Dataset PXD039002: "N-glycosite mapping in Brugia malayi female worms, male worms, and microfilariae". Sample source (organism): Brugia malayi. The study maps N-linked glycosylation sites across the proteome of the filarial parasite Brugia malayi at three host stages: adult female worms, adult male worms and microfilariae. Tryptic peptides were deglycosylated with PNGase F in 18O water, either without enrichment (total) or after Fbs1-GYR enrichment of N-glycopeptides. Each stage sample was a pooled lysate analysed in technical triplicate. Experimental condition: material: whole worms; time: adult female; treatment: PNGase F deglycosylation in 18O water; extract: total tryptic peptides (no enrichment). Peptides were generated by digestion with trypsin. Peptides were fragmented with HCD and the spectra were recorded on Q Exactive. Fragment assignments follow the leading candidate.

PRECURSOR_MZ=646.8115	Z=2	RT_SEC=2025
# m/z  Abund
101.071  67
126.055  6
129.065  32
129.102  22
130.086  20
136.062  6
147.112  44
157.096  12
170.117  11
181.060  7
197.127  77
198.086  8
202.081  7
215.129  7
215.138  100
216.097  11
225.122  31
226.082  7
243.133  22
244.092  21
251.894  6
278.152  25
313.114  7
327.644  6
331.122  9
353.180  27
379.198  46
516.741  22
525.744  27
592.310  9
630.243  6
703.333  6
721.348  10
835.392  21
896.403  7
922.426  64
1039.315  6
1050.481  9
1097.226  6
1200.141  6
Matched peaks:
147.112 y1
278.152 y2
379.198 y3
592.310 y5
721.348 y6
835.392 y7
922.426 y8
1050.481 y9
525.744 y9^2
243.133 b2
129.102 y1-18
130.086 y1-17
516.741 y9-18^2
225.122 b2-18
353.180 b3-18
896.403 b8-18
215.138 a2
198.086 internal QS-18
202.081 internal SN
216.097 internal QS
226.082 internal NE-18
244.092 internal NE
313.114 internal SNE-18
331.122 internal SNE
101.071 Q immonium
Possible identities:
1. EIQSNENVTMK [99%]
PTMs: none | Calculated mass: 1291.6078 Da | Precursor error: +0.5 ppm | Matched intensity: 76% | Bonds covered: 8 of 10 | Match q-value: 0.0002 | From protein: non-specific serine/threonine protein kinase (bma-unc-22, A0A0K0JSP5) | Organism: Brugia malayi | Measured neutral mass: 1291.608 Da | Order not shown by the fragments: E1-I2, N7-V8